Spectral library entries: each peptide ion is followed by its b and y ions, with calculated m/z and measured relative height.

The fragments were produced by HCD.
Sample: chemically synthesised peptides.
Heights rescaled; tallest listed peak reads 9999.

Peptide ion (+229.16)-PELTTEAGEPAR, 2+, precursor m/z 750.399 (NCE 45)
175.1190 9999 y1
246.1561 300 y2
343.2088 9501 y3
456.2656 6298 b2
472.2514 400 y4
529.2729 700 y5
569.3496 2600 b3
600.3100 3899 y6
670.3973 2400 b4
729.3526 800 y7
771.4450 1899 b5
830.4003 1000 y8
900.4876 3200 b6
931.4479 1400 y9
971.5247 1500 b7
1028.5461 1999 b8
1044.5320 1999 y10
1157.5887 1400 b9
1173.5746 500 y11

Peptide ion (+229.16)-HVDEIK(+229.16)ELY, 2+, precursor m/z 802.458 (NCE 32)
367.2291 5600 b1
466.2975 3100 b2
581.3245 7299 b3
590.8582 2600 b6²⁺
655.3795 9999 b7²⁺
710.3671 3200 b4
711.9215 6899 b8²⁺
781.4657 3501 y4
823.4511 2600 b5
894.5498 2400 y5
1023.5924 7099 y6
1138.6193 5698 y7
1237.6877 6601 y8

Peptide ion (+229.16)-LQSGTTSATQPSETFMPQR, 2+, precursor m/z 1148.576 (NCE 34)
175.1190 3708 y1
303.1775 323 y2
343.2543 9838 b1
400.2303 6611 y3
471.3128 7743 b2
531.2708 1936 y4
558.3448 3064 b3
615.3663 2258 b4
678.3392 1451 y5
716.4140 2903 b5
779.3868 4516 y6
817.4617 3064 b6
904.4937 2741 b7
908.4294 645 y7
975.5308 2580 b8
995.4615 645 y8
1076.5785 2903 b9
1092.5143 9999 y9
1204.6371 6933 b10
1220.5729 1774 y10
1321.6205 2258 y11
1392.6576 1612 y12
1479.6897 1451 y13
1517.7645 806 b13
1580.7373 968 y14
1738.8065 806 y16
1825.8385 806 y17
1953.8971 806 y18

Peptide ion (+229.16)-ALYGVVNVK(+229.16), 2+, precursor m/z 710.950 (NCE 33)
301.2073 9999 b1
376.2757 9101 y1
414.2914 9901 b2
475.3441 3401 y2
560.8500 600 y8²⁺
577.3547 5800 b3
589.3871 5698 y3
634.3762 3701 b4
688.4555 6699 y4
733.4446 5600 b5
787.5239 1500 y5
832.5130 3899 b6
844.5453 6601 y6
946.5559 3000 b7
1007.6087 5200 y7
1045.6244 2600 b8
1120.6927 2800 y8

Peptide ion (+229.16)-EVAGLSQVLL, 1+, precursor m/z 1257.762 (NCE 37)
359.2128 8598 b1
458.2812 7001 b2
529.3184 5497 b3
586.3398 9999 b4
699.4238 8300 b5
786.4559 5898 b6
914.5145 8900 b7
1013.5829 2600 b8

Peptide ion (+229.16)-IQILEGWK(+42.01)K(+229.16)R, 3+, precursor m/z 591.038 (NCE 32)
175.1190 2199 y1
343.2543 2800 b1
444.7845 400 y4²⁺
471.3128 1899 b2
473.2952 9999 y5²⁺
532.3768 300 y2
537.8165 400 y6²⁺
584.3969 3000 b3
594.3585 700 y7²⁺
650.9006 900 y8²⁺
697.4810 1600 b4
714.9299 3300 y9²⁺
798.9975 2099 b9²⁺
826.5236 3798 b5
883.5450 1200 b6